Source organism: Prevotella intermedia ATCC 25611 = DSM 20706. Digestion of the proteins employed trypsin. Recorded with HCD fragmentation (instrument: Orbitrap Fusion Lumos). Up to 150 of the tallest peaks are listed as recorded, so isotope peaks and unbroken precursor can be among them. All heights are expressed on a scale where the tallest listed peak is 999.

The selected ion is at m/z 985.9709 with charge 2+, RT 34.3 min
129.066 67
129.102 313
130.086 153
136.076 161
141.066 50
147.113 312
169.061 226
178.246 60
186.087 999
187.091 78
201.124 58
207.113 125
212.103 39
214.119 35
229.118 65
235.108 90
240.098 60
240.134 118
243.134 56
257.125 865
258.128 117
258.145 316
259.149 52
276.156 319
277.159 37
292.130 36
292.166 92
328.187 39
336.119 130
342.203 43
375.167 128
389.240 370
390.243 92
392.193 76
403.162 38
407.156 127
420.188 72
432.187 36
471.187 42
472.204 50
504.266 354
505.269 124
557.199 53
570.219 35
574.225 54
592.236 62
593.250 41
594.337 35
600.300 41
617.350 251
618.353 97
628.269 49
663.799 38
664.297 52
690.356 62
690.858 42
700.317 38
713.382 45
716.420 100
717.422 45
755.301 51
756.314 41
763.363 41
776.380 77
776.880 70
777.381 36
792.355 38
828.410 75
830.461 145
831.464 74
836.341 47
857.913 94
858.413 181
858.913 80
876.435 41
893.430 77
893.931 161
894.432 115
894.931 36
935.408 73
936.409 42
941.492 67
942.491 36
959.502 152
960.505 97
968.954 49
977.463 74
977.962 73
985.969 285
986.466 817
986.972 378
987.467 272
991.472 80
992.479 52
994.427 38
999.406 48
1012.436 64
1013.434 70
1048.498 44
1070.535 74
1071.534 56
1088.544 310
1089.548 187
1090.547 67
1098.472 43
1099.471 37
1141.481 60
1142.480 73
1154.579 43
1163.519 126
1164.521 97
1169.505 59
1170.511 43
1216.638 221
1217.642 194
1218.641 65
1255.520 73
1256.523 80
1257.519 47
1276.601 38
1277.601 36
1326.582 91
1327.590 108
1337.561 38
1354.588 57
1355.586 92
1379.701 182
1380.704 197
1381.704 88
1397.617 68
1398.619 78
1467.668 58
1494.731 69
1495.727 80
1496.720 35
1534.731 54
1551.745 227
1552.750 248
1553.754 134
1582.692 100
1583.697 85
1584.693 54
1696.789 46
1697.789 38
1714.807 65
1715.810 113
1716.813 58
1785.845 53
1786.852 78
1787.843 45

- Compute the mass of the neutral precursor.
  First m/z − 1.00728, then × 2: 1969.927 Da.

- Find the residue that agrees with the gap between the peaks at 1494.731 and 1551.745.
  gap=57.014; residue=glycine (G); residue mass=57.021

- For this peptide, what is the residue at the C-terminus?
  That is lysine (K).

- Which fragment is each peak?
  147.113 -> y(1) +K; 276.156 -> y(2) +E; 389.240 -> y(3) +L; 504.266 -> y(4) +D; 617.350 -> y(5) +L; 716.420 -> y(6) +V; 830.461 -> y(7) +N; 959.502 -> y(8) +E; 1088.544 -> y(9) +E; 1216.638 -> y(10) +K; 1379.701 -> y(11) +Y; 690.356 -> y(11)^2; 1494.731 -> y(12) +D; 1551.745 -> y(13) +G; 776.380 -> y(13)^2; 1714.807 -> y(14) +Y; 857.913 -> y(14)^2; 1785.845 -> y(15) +A; 893.430 -> y(15)^2; 186.087 -> b(2) +GQ; 257.125 -> b(3) +A; 420.188 -> b(4) +Y; 592.236 -> b(6) +GD; 755.301 -> b(7) +Y; 1012.436 -> b(9) +KE; 1141.481 -> b(10) +E; 1255.520 -> b(11) +N; 628.269 -> b(11)^2; 1354.588 -> b(12) +V; 1467.668 -> b(13) +L; 1582.692 -> b(14) +D; 129.102 -> y(1)-18; 130.086 -> y(1)-17; 258.145 -> y(2)-18; 941.492 -> y(8)-18; 1070.535 -> y(9)-18; 1534.731 -> y(13)-17; 1696.789 -> y(14)-18; 169.061 -> b(2)-17; 240.098 -> b(3)-17; 403.162 -> b(4)-17; 574.225 -> b(6)-18; 994.427 -> b(9)-18; 1337.561 -> b(12)-17; 392.193 -> a(4); 977.463 -> parent-17^2; 985.969 -> parent^2; 201.124 -> internal-LD-28; 207.113 -> internal-AY-28; 214.119 -> internal-NV; 229.118 -> internal-LD; 235.108 -> internal-AY; 243.134 -> internal-LE; 292.130 -> internal-AYG; 292.166 -> internal-YK; 328.187 -> internal-VLD; 336.119 -> internal-YGD; 342.203 -> internal-LDL; 407.156 -> internal-AYGD; 472.204 -> internal-EENV; 136.076 -> imm. Y; 187.091 -> b(2) iso1; 258.128 -> b(3) iso1; 259.149 -> y(2)-18 iso1; 277.159 -> y(2) iso1; 390.243 -> y(3) iso1; 505.269 -> y(4) iso1; 618.353 -> y(5) iso1; 690.858 -> y(11)^2 iso1; 717.422 -> y(6) iso1; 776.880 -> y(13)^2 iso1; 777.381 -> y(13)^2 iso2; 831.464 -> y(7) iso1; 858.413 -> y(14)^2 iso1; 858.913 -> y(14)^2 iso2; 893.931 -> y(15)^2 iso1; 894.432 -> y(15)^2 iso2; 894.931 -> y(15)^2 iso3; 942.491 -> y(8)-18 iso1; 960.505 -> y(8) iso1; 977.962 -> parent-17^2 iso1; 1013.434 -> b(9) iso1; 1071.534 -> y(9)-18 iso1; 1089.548 -> y(9) iso1; 1090.547 -> y(9) iso2; 1142.480 -> b(10) iso1; 1217.642 -> y(10) iso1; 1218.641 -> y(10) iso2; 1256.523 -> b(11) iso1; 1257.519 -> b(11) iso2; 1355.586 -> b(12) iso1; 1380.704 -> y(11) iso1; 1381.704 -> y(11) iso2; 1495.727 -> y(12) iso1; 1496.720 -> y(12) iso2; 1552.750 -> y(13) iso1; 1553.754 -> y(13) iso2; 1583.697 -> b(14) iso1; 1584.693 -> b(14) iso2; 1697.789 -> y(14)-18 iso1; 1715.810 -> y(14) iso1; 1716.813 -> y(14) iso2; 1786.852 -> y(15) iso1; 1787.843 -> y(15) iso2

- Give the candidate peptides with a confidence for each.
  #1 GQAYGDYKEENVLDLEK (prob. 99%)

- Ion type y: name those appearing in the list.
  y1, y2, y3, y4, y5, y6, y7, y8, y9, y10, y11, y12, y13, y14 and y15.

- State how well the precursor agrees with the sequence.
  The m/z calculates to 985.9707, so the error is +0.2 ppm.

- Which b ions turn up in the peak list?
  b2, b3, b4, b6, b7, b9, b10, b11, b12, b13 and b14.